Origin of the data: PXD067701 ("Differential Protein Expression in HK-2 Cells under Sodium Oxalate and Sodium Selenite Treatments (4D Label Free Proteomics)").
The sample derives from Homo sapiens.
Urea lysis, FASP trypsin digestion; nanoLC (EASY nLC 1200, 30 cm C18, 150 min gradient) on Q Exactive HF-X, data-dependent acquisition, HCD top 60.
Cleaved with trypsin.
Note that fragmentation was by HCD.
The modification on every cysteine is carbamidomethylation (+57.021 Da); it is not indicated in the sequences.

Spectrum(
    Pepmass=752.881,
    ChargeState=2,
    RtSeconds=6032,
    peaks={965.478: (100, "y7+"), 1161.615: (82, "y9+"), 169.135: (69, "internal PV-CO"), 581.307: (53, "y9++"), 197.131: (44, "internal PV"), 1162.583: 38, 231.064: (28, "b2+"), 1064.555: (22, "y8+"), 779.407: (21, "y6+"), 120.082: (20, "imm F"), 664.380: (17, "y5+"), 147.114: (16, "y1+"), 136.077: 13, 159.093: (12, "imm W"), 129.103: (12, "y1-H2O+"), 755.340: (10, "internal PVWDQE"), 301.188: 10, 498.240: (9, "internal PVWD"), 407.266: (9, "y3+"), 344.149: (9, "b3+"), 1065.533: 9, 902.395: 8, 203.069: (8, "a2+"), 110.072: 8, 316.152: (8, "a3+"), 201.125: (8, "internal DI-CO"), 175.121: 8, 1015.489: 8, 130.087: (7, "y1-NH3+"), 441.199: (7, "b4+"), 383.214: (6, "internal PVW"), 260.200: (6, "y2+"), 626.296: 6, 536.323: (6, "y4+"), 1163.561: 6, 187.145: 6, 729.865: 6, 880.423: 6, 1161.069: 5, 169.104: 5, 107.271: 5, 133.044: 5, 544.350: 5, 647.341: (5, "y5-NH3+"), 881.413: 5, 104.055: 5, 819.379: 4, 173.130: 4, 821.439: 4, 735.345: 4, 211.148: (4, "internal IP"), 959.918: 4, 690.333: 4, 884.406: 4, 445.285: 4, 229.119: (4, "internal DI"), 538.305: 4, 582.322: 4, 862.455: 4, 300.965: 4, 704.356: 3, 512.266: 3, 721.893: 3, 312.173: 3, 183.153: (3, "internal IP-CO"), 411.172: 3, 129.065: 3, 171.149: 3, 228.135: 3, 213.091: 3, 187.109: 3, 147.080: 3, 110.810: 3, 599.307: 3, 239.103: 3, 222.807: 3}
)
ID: DDIPVWDQEFLK
Estimated confidence: near certain, 99%
Mods: none; Formula: C70H101N15O22; Calculated mass: 1503.7246 Da; Matched intensity: 70%; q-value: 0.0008; Protein: S-phase kinase-associated protein 1 (SKP1, P63208); Location: 83-94; Cleavage: one end was not made by the enzyme